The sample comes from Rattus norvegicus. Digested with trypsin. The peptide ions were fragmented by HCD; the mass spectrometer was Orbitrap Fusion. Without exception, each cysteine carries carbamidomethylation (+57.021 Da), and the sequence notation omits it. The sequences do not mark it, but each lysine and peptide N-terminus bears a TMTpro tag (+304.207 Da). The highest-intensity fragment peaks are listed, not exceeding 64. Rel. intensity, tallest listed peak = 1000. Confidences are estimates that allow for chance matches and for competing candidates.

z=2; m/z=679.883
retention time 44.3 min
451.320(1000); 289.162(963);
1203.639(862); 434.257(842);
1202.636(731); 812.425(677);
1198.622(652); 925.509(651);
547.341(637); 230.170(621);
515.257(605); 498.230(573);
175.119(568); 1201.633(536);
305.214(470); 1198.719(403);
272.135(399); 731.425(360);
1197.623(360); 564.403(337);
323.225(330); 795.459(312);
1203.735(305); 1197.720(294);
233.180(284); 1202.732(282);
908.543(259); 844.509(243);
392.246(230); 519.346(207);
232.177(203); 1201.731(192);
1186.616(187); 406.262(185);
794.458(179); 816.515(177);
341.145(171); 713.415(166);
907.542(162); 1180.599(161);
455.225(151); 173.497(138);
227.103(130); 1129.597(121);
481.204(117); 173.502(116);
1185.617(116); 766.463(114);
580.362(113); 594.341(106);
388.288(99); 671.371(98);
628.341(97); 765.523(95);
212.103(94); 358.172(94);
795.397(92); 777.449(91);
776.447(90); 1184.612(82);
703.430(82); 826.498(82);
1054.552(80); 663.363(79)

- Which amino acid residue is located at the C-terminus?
  Arginine (R).

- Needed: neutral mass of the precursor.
  By the relation M = (m/z − 1.00728) × 2, M is 1357.751 Da.

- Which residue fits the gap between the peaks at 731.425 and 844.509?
  The spacing comes out at 113.084. That corresponds to leucine or isoleucine (L/I), residue mass 113.084.

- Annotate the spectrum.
  y2 289.162, b1 434.257, y7 812.425, y8 925.509, b2 547.341, y4 515.257, y4-NH3 498.230, y1 175.119, tag ion 305.214, y2-NH3 272.135, b4 731.425, b5 844.509, a2 519.346, a1 406.262, a5 816.515, internal PEN 341.145, b4-H2O 713.415, parent-NH3^2+ 671.371, y5 628.341, y7-NH3 795.397, a4 703.430, b5-H2O 826.498

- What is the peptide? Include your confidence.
  1. ELPSIPENR (99%)